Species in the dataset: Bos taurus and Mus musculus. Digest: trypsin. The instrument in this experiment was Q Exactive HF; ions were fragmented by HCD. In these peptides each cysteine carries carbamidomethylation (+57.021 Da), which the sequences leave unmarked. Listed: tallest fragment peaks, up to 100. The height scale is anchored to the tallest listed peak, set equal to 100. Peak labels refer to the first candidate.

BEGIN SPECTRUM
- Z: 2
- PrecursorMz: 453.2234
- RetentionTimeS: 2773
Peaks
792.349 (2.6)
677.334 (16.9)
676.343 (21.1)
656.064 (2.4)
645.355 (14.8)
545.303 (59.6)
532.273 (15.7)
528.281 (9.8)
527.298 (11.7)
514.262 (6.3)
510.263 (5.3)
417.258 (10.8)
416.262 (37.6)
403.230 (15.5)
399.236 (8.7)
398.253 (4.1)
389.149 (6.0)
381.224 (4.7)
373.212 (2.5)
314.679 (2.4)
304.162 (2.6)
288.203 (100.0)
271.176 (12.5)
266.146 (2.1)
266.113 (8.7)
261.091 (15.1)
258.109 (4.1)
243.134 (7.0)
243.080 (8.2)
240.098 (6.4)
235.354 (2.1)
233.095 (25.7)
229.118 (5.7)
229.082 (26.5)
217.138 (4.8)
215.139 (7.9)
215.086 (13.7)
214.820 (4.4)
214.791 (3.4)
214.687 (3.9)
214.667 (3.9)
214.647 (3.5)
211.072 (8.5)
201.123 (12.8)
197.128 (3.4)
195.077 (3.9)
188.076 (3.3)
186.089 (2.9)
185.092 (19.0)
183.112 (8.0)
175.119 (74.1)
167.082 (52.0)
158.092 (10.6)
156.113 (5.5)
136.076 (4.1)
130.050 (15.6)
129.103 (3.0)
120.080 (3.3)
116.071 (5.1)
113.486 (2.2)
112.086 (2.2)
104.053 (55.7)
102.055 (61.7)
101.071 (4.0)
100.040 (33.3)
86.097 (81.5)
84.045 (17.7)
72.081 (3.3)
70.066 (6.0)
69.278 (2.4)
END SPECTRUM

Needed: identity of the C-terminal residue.
Arginine, R.

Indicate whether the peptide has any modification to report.
No modifications to list.

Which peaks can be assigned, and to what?
* 175.119 = y1 +R
* 288.203 = y2 +I
* 403.230 = y3 +D
* 532.273 = y4 +E
* 645.355 = y5 +L
* 261.091 = b2 +EM
* 158.092 = y1-NH3
* 271.176 = y2-NH3
* 514.262 = y4-H2O
* 243.080 = b2-H2O
* 102.055 = a1
* 233.095 = a2
* 201.123 = int DI-CO
* 215.139 = int LE-CO
* 229.118 = int DI
* 243.134 = int LE
* 84.045 = E-H2O immonium
* 86.097 = L/I immonium
* 104.053 = M immonium
* 112.086 = R-NH3 immonium

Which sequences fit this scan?
EMLEDIR [99%]

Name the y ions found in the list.
y1, y2, y3, y4 and y5.

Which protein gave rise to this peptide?
BBSome complex member BBS1 (Bbs1, Q3V3N7, Mus musculus), residues 154 to 160.

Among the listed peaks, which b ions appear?
b2.

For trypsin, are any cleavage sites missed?
None.